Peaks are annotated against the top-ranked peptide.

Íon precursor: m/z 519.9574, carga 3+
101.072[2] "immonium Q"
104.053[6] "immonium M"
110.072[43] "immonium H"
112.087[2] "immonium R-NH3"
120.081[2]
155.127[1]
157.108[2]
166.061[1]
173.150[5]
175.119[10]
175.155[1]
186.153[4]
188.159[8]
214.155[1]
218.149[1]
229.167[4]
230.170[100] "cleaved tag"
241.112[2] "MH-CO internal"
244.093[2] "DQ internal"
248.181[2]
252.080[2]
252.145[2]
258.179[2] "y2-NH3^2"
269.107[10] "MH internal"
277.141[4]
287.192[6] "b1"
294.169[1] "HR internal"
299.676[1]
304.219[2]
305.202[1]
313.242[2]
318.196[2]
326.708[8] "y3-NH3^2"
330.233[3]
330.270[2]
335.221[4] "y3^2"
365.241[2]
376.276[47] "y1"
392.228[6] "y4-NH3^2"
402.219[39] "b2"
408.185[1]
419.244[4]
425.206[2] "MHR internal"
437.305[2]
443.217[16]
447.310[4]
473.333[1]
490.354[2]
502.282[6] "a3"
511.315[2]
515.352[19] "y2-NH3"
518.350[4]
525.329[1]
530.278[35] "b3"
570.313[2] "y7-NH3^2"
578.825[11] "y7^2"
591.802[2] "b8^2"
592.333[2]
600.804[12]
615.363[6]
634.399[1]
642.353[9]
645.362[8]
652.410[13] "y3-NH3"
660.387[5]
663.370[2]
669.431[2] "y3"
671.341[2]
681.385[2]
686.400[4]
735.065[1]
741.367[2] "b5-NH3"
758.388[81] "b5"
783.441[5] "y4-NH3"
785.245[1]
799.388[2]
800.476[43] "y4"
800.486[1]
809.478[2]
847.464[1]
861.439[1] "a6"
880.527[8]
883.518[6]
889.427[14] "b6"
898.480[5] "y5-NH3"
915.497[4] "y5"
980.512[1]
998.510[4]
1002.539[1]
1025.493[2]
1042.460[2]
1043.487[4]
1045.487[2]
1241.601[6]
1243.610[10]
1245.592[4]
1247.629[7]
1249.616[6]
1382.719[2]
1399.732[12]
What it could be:
1. [TMT6plex]-GDQIDMHRK[TMT6plex] [99%]
Modifications: a TMT 6/10/11-plex tag on the N-terminus and a TMT 6/10/11-plex tag on K9
Theoretical neutral mass: 1556.8499 Da
Error: +0.3 ppm
Intensity explained: 68%
Cleavages seen: 7 of 8
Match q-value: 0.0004
From protein: Isochorismatase domain-containing protein 1 (ISOC1, Q96CN7)
Protein positions: 59-67
Peptide ends: one end was not made by the enzyme

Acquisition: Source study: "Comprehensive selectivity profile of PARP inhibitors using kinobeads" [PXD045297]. Sample organism: Homo sapiens. Kinobeads competition pull-down with PARP inhibitors (olaparib, talazoparib, niraparib) in a lysate mix of human cell lines and placenta, in a 9-point dose-response with TMT quantification. The aim is to find kinase off-targets of each inhibitor. Sample conditions: material: lysate mix of HEK293, K-562, HepG2 cells and placenta; method: kinobeads pull-down, TMT labelled. Digest: trypsin.